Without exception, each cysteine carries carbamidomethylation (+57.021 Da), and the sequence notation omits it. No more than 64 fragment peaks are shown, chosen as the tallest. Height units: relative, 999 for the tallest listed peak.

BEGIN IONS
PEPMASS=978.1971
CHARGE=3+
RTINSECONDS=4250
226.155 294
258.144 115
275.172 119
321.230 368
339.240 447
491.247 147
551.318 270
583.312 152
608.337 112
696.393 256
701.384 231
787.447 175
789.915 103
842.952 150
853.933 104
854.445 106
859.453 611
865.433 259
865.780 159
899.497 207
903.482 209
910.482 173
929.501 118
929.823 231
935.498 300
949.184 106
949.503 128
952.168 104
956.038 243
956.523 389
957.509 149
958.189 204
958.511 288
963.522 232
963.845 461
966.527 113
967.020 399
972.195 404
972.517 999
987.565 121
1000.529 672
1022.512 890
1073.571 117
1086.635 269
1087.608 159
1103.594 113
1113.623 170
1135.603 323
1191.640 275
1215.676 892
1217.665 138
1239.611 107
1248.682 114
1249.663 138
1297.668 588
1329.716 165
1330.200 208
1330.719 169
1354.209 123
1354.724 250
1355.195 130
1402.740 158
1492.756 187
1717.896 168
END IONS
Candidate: KPLPDHVSIVEPKDEILPTTPISEQK + a sodium ion in place of a proton (+21.982 Da) (site open)
Conf.: 90%
Next best: none in contention
Protein's organism: Homo sapiens
Interpreted peaks:
ion	m/z
precursor-NH3+++	972.52
b11	1215.68
y9	1000.53
y15++	859.45
y23++	1297.67
b3	339.24
precursor-H2O+++	972.20
b17++	967.02
b3-H2O	321.23
y25+++	935.50
b2	226.16
b17-NH3++	958.51
y21++	1191.64
b5	551.32
b10	1086.64
y6	701.38
y8	903.48
y13	1492.76
b7	787.45
b16++	910.48
y10	1113.62
y15	1717.90
b24++	1329.72
y25++	1402.74
y4	491.25
y24++	1354.21
b9	987.57
y2	275.17
y19++	1073.57
y2-NH3	258.14
b11++	608.34
b15++	853.93

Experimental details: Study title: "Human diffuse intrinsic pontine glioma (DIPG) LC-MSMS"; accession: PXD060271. This sample is of Homo sapiens origin. The sample: material: cells; extract: anti-Flag immunoprecipitation. The protein sample was treated with trypsin for digestion. Spectra from Q Exactive HF, fragmentation method HCD.